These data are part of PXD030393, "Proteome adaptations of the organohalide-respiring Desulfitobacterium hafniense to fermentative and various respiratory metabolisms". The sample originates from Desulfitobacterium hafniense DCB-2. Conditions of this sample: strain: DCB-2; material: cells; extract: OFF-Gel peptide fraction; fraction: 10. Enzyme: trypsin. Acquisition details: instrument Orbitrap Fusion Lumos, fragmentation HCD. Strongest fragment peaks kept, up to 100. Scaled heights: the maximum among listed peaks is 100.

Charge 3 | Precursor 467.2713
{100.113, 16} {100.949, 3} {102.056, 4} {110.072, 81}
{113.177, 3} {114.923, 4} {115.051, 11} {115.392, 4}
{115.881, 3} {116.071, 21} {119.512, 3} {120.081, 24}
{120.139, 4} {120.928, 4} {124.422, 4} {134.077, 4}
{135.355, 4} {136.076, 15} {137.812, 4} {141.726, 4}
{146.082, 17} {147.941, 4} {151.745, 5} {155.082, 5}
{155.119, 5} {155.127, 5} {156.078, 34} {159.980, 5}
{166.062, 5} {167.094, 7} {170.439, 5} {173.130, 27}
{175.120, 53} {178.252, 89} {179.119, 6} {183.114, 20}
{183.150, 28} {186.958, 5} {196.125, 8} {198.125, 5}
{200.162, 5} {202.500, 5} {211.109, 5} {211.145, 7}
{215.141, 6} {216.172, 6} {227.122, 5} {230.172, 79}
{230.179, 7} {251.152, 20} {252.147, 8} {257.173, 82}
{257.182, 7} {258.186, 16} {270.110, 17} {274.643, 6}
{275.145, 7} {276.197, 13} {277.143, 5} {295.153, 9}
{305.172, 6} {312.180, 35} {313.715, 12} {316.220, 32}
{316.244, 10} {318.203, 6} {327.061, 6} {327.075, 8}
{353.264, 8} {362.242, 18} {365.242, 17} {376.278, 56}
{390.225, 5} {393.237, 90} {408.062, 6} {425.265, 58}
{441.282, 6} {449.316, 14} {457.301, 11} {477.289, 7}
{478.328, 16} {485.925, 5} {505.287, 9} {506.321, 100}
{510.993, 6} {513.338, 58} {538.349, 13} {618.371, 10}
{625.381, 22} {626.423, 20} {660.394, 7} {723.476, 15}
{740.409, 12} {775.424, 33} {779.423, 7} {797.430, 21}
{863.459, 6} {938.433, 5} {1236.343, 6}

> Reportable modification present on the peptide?
Affirmative: a TMT 6/10/11-plex tag on the N-terminus.

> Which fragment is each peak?
506.32 = b2 | 393.24 = b1 | 110.07 = immonium H | 230.17 = whole tag | 425.27 = y3 | 175.12 = y1 | 312.18 = y2 | 775.42 = b5 | 625.38 = y5 | 797.43 = y7 | 270.11 = internal-PGD | 365.24 = a1 | 478.33 = a2 | 136.08 = immonium Y | 538.35 = y4 | 740.41 = y6 | 295.15 = y2-NH3 | 779.42 = y7-H2O | 660.39 = b4

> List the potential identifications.
#1 (tmt)-YLPGDSLLHR, probability 99%

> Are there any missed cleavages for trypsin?
No, none.

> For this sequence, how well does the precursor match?
Error in ppm: +7.0 (calculated m/z 467.2680).